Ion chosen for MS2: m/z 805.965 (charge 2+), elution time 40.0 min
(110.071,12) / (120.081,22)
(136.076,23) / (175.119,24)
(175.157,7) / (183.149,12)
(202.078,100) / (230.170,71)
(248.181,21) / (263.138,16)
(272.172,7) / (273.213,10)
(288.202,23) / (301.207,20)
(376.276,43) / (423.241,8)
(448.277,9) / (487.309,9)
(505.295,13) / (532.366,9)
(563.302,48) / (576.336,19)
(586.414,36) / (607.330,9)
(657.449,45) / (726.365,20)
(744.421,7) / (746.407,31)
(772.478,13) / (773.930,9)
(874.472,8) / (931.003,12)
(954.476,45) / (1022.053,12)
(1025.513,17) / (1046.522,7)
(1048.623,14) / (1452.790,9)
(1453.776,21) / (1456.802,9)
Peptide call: (tmt)-AFDYLDAPIK(tmt)
Confidence in the match: 99%
Next best: none found
Theoretical neutral mass: 1609.9121 Da | Bond coverage: 8 of 9 | Residues whose order the peaks leave open: P8-I9
Peak identities: 120.081 is F immonium, 136.076 is Y immonium, 230.170 is tag ion, 273.213 is a1, 301.207 is b1, 376.276 is y1, 448.277 is b2, 563.302 is b3, 586.414 is y3, 657.449 is y4, 726.365 is b4, 772.478 is y5, 954.476 is b6, 1025.513 is b7, 1048.623 is y7

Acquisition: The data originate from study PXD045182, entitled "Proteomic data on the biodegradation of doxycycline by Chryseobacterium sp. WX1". The sample was obtained from Chryseobacterium sp. P567. Cleavage enzyme: trypsin. MS instrument: Orbitrap Exploris 480 | fragmentation: HCD.